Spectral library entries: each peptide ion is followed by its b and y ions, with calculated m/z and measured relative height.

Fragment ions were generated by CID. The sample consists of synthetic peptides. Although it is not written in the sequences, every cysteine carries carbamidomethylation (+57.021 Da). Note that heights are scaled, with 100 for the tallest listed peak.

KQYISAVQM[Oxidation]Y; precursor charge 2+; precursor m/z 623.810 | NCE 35
257.161  2% (b2)
310.674  2% (b5(2+))
329.117  22% (y2)
395.727  1% (b7(2+))
420.224  6% (b3)
457.175  33% (y3)
459.756  3% (b8(2+))
533.308  100% (b4)
556.244  13% (y4)
691.377  15% (b6)
714.313  41% (y6)
790.446  53% (b7)
827.397  6% (y7)
918.504  31% (b8)
990.460  4% (y8)
1065.540  3% (b9)

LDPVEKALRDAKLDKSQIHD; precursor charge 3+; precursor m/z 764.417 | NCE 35
271.104  17% (y2)
384.188  17% (y3)
511.803  17% (b9(2+))
542.293  8% (y9(2+))
554.282  33% (b5)
569.317  17% (b10(2+))
577.812  75% (y10(2+))
599.278  33% (y5)
635.325  17% (y11(2+))
668.883  83% (b12(2+))
682.377  33% (b6)
713.376  8% (y12(2+))
725.425  25% (b13(2+))
727.373  100% (y6)
753.414  8% (b7)
782.938  25% (b14(2+))
805.436  17% (y14(2+))
842.400  25% (y7)
846.986  25% (b15(2+))
866.498  17% (b8)
869.484  58% (y15(2+))
890.502  17% (b16(2+))
934.005  50% (y16(2+))
954.531  25% (b17(2+))
955.484  42% (y8)
983.539  17% (y17(2+))
1011.073  83% (b18(2+))
1022.599  17% (b9)
1032.066  42% (y18(2+))
1137.626  42% (b10)
1154.616  8% (y10)

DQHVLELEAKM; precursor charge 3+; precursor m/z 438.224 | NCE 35
150.058  12% (y1)
239.620  4% (y4(2+))
244.093  4% (b2)
278.153  10% (y2)
296.162  64% (y5(2+))
297.156  23% (b5(2+))
349.190  63% (y3)
360.683  8% (y6(2+))
361.677  63% (b6(2+))
381.152  4% (b3)
417.225  7% (y7(2+))
418.219  68% (b7(2+))
478.233  100% (y4)
480.220  15% (b4)
482.740  40% (b8(2+))
518.259  6% (b9(2+))
535.289  13% (y9(2+))
582.306  40% (b10(2+))
591.317  72% (y5)
593.304  32% (b5)
599.318  4% (y10(2+))
720.360  18% (y6)
722.347  57% (b6)
833.444  2% (y7)
835.431  10% (b7)
964.473  2% (b8)
1035.510  8% (b9)

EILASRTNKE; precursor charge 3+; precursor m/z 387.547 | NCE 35
148.060  2% (y1)
243.134  14% (b2)
356.218  1% (b3)
367.693  1% (y6(2+))
403.212  6% (y7(2+))
459.754  100% (y8(2+))
507.291  2% (b9(2+))
516.296  2% (y9(2+))